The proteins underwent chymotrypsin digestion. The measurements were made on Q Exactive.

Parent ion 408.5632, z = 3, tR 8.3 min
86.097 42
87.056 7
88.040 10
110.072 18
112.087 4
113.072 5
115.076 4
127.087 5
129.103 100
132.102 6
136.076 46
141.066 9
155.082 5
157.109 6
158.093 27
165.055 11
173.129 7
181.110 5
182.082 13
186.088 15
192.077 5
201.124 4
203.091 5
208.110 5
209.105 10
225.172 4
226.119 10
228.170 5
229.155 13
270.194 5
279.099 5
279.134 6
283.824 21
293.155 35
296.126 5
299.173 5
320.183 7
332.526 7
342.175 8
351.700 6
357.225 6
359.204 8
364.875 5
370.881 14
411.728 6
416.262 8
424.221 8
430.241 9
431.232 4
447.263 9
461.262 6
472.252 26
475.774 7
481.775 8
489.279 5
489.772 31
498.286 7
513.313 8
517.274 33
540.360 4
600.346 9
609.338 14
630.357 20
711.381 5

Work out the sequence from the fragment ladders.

Precursor (3+) at m/z 408.5632: neutral mass 1222.668 Da.

Reading the y ions from the C-terminus, with water plus a proton (19.018) as the start:
y1 182.082: +163.064 = Y
y2 296.126: +114.044 = N
y3 424.221: +128.095 = K
Difference between MH+ and the last y ion: 799.45 = an unresolved gap

b-ion series, N-terminus onward, starting at 1.007 (a proton):
b2 270.194: +269.187 = a mass that would fit L/I + R
b3 357.225: +87.031 = S
b4 472.252: +115.027 = D
b5 600.346: +128.094 = K

Across the two ladders, b 600.346 to the complement of y 424.221: 200.12 = a mass that would fit L/I + S, or T + V

These singly charged ions give only part of the sequence: [269.187]SDK[200.12]KNY.

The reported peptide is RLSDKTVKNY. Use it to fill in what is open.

The gap of 269.187 is RL, calculated 269.185.
The gap of 200.12 is TV, calculated 200.116.
Calculated mass 1222.667 Da; observed 1222.668 Da.

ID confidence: 99%
Ions assigned:
- immonium L/I, 86.097
- immonium N, 87.056
- immonium D, 88.040
- immonium R-NH3, 112.087
- b(2)-NH3(2+), 127.087
- immonium Y, 136.076
- y(1), 182.082
- b(2), 270.194
- y(2)-NH3, 279.099
- y(2), 296.126
- b(3), 357.225
- y(3), 424.221
- b(4), 472.252
- b(5), 600.346